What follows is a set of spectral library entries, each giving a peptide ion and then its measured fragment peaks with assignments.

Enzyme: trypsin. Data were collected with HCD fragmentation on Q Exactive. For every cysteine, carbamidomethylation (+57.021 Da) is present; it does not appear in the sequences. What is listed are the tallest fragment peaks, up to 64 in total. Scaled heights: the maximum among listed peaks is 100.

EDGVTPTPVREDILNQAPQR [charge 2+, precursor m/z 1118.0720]
175.119 5 y1
293.113 2
383.202 8 y3-NH3
400.229 5 y3
433.174 1
471.266 3 y4
484.205 1 b5-H2O
562.228 3
580.237 5
598.249 4
599.245 1
599.331 1 y5
711.336 5
713.360 3 y6
715.354 2
761.884 2 b14²⁺
762.391 3 b14²⁺ M+1
786.364 2
803.403 1
867.456 3 y15²⁺
873.400 1
909.477 1 y16-NH3²⁺
918.487 2
939.536 21 y8
974.027 2
987.520 3 y18-NH3²⁺
996.035 100 y18²⁺
1002.038 3
1045.040 1 y19-NH3²⁺
1047.555 12
1048.558 12
1051.554 1
1052.528 2 b10
1053.541 9 y19²⁺
1054.067 8
1054.314 8
1054.551 10 y9
1078.553 2
1088.017 1
1088.548 2
1089.537 3
1095.561 1
1096.055 15
1100.560 4
1101.540 3
1104.545 1
1109.066 67 prec-H2O²⁺
1111.050 6
1181.585 1 b11
1250.650 1
1278.639 2
1296.606 15 b12
1384.742 2
1385.704 1
1433.737 1
1448.742 6
1449.737 8
1450.759 9
1499.711 2
1518.786 2 y13-NH3
1522.760 2 b14
1716.881 3 y15-NH3
1835.905 6 b17
2061.973 1
Confidence: 0.99